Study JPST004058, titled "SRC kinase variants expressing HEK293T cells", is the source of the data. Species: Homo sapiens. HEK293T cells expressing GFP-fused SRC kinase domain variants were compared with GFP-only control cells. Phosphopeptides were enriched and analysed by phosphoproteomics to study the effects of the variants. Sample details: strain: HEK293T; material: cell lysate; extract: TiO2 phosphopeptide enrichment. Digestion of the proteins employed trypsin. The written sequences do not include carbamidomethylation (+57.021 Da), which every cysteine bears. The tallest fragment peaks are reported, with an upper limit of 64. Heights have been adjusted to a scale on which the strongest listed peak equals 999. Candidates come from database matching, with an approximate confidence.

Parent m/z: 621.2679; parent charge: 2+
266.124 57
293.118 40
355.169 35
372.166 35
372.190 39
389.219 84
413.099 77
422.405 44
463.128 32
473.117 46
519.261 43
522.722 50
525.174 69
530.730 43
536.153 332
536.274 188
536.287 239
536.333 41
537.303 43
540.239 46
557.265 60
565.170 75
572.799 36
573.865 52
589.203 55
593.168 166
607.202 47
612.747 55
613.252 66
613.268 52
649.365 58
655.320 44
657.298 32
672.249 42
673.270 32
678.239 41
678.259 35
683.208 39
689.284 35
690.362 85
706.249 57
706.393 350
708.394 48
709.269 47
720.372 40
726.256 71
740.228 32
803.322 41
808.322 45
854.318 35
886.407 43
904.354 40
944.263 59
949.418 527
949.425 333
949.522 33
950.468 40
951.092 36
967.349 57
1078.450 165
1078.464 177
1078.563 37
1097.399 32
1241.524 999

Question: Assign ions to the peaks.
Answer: 293.118 -> b_2, 372.190 -> y_3-NH3, 389.219 -> y_3, 519.261 -> y_4-NH3, 530.730 -> y_8-H2O²⁺, 536.153 -> b_3, 536.287 -> y_4, 565.170 -> a_4, 593.168 -> b_4, 612.747 -> precursor-NH3²⁺, 613.252 -> precursor-NH3²⁺ isotope, 649.365 -> y_5, 678.259 -> a_5, 706.249 -> b_5, 706.393 -> y_6, 949.418 -> y_7, 967.349 -> b_7, 1078.464 -> y_8, 1241.524 -> precursor

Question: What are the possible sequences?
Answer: YEY[Phospho]GIFNQK
Est. probability: 0.99

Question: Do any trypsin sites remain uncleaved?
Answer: Missed cleavages: none.

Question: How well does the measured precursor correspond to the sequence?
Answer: The calculated m/z comes out at 621.2656, for an error of +3.8 ppm.